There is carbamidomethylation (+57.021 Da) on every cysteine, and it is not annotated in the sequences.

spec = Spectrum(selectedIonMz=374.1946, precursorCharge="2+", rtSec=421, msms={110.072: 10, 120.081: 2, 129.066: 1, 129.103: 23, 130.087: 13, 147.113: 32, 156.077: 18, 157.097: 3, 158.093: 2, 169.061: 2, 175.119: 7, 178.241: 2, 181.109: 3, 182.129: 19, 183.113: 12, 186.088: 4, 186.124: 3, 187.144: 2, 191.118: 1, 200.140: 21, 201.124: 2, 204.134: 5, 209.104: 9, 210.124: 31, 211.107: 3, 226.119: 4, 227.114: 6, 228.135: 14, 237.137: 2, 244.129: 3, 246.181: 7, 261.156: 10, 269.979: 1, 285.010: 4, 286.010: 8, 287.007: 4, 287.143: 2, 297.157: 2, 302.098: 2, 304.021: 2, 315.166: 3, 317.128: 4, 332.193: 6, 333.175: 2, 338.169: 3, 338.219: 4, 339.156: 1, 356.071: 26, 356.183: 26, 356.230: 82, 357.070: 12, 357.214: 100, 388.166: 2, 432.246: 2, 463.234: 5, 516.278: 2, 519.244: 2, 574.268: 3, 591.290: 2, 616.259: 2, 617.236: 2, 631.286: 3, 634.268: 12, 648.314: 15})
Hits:
* VGQMANK - 99%
Monoisotopic mass: 746.3745 Da | Precursor error: +0.2 ppm | Bond coverage: 6 of 6 | Observed mass: 746.375 Da | Residues whose order the peaks leave open: none
Peak identities: 129.103 a2, 130.087 y1-NH3, 147.113 y1, 157.097 b2, 244.129 y2-NH3, 261.156 y2, 315.166 y3-NH3, 332.193 y3, 463.234 y4, 574.268 y5-NH3, 591.290 y5, 631.286 y6-NH3, 648.314 y6

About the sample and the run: Sample origin: Moorella thermoacetica ATCC 39073. Conditions of this sample: strain: ATCC 39073. The proteins had been digested by trypsin. Measured on Orbitrap Fusion Lumos (HCD).